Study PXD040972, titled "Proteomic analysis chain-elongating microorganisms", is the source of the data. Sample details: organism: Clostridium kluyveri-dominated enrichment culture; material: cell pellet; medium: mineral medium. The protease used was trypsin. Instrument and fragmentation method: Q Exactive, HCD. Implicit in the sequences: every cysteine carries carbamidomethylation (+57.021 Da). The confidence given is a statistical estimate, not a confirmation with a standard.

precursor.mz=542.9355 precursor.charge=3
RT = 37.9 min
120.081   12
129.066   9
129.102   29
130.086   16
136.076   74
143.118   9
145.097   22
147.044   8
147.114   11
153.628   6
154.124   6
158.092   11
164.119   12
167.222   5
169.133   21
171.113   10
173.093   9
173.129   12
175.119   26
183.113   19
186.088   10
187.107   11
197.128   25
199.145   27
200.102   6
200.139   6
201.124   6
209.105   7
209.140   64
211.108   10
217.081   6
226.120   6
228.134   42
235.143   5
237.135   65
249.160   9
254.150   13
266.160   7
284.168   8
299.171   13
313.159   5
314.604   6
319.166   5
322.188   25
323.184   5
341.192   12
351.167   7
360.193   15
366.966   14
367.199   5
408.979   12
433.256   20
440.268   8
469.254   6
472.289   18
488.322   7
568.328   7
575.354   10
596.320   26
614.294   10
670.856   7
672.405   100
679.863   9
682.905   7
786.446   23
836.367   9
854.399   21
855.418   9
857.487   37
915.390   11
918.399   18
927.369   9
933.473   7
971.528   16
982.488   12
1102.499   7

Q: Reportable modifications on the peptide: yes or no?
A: Yes. To be listed: oxidation on M10.

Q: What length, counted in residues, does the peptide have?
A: 14 residues long.

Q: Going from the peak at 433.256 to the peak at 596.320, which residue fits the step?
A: Taking the difference yields 163.064, in agreement with tyrosine (Y), residue mass 163.063.

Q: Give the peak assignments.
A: 147.11 -> y1 +K | 284.17 -> y2 +H | 341.19 -> y3 +G | 440.27 -> y4 +V | 918.40 -> y8 | 237.14 -> b2 +HV | 433.26 -> b4 +PV | 596.32 -> b5 +Y | 129.10 -> y1-H2O | 130.09 -> y1-NH3 | 266.16 -> y2-H2O | 323.18 -> y3-H2O | 854.40 -> y8-CH4SO | 209.14 -> a2 | 568.33 -> a5 | 360.19 -> int(PVY) | 136.08 -> immonium Y

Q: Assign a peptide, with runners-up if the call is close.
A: HVPVYISEDM(ox)VGHK
Estimated confidence: 99%